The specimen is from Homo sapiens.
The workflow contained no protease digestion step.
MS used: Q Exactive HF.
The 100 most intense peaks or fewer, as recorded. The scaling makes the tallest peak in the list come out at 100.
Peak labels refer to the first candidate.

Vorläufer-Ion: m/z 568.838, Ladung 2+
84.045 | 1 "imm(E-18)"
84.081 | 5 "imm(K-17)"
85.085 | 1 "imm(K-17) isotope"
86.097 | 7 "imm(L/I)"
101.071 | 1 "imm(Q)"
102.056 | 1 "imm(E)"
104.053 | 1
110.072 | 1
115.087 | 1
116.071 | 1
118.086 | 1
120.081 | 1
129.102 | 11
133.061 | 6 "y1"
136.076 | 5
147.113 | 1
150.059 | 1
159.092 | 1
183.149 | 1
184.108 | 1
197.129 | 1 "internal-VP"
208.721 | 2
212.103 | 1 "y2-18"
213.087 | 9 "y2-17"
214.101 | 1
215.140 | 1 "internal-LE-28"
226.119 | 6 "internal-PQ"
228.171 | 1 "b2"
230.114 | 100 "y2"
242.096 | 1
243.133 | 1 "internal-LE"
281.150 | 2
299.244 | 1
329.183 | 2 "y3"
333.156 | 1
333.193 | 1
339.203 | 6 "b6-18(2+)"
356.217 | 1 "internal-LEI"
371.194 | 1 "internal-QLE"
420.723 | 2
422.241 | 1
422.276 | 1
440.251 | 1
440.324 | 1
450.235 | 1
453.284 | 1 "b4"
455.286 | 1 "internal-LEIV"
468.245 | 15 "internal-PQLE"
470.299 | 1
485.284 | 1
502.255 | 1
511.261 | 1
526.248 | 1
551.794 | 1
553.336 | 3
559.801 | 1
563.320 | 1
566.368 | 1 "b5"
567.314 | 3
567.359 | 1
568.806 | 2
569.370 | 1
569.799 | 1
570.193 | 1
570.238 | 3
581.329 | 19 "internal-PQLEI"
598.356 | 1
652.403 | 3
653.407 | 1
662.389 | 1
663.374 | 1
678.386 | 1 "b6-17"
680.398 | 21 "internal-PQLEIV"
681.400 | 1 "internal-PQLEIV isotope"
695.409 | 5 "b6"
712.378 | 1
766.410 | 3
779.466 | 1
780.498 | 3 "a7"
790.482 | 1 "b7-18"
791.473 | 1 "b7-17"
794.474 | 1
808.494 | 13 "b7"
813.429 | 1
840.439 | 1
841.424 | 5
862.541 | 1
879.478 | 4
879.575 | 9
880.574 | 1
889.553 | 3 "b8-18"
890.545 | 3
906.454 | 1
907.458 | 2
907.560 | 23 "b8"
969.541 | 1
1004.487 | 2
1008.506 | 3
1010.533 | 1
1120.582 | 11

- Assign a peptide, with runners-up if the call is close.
  KVPQLEIVPN
Reliability: almost certain, 99%

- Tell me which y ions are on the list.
  y1, y2 and y3.

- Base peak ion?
  Assignment for m/z 230.114: y2, i.e. the last 2 residues (PN), charge 1+.

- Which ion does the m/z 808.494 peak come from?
  The signal at m/z 808.494 corresponds to b7, namely the first 7 residues (KVPQLEI), charge 1+.